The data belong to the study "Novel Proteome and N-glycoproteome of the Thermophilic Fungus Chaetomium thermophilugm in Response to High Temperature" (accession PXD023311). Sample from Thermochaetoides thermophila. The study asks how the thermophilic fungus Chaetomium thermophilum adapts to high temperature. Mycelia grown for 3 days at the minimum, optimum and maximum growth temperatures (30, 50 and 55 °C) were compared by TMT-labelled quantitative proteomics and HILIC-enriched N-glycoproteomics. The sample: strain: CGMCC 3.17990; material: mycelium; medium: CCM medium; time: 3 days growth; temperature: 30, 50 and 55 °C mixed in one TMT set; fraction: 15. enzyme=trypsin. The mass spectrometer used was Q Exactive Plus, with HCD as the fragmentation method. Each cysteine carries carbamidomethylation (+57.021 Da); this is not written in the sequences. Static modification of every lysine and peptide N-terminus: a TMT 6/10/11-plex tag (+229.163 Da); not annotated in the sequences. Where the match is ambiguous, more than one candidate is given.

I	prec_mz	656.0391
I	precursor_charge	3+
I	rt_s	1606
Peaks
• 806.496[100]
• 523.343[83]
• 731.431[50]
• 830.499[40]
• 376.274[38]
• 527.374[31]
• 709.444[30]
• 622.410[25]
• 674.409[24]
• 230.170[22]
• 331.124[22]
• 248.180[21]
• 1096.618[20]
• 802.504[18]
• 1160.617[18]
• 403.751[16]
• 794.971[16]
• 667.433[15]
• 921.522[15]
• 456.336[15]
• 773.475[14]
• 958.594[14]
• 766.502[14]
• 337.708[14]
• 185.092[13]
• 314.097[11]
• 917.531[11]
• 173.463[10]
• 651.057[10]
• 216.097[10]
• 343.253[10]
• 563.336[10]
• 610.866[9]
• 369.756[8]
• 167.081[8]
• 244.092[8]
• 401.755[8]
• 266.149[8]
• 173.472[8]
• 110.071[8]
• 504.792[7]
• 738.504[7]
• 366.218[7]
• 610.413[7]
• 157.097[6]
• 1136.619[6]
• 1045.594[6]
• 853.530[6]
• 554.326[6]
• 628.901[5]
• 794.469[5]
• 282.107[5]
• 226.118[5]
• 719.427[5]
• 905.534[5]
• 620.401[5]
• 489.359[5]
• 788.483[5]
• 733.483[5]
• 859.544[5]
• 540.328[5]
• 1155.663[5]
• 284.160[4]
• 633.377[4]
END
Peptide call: LLAM[Oxidation]GVSQDPSVFK 0.99
Mods: oxidation on M4
Elemental formula: C83[13C]8H150N18[15N]2O25S
Precursor mass error: -2.9 ppm
Cleavages seen: 13 of 13
Protein match: Septin-like protein (CTHT_0032480, G0S572)
Residues: 476-489
Organism: Chaetomium thermophilum
Observed mass: 1965.095 Da
Stretches of unproven order: none
Fragment ions: y1 = 376.274, y2 = 523.343, y3 = 622.410, y4 = 709.444, y5 = 806.496, y5(2+) = 403.751, y6 = 921.522, y8 = 1136.619, b1 = 343.253, b2 = 456.336, b3 = 527.374, b4 = 674.409, b5 = 731.431, b6 = 830.499, b7 = 917.531, b8 = 1045.594, b9 = 1160.617, y5-H2O = 788.483, b4-CH4SO = 610.413, b5-CH4SO = 667.433, b6-CH4SO = 766.502, b7-CH4SO = 853.530, b9-CH4SO = 1096.618, a6 = 802.504, int(GV) = 157.097, int(PS-H2O) = 167.081, int(PS) = 185.092, int(SQ) = 216.097, int(QD) = 244.092, int(PSV-H2O) = 266.149, int(PSV) = 284.160, int(SQD) = 331.124, intact tag = 230.170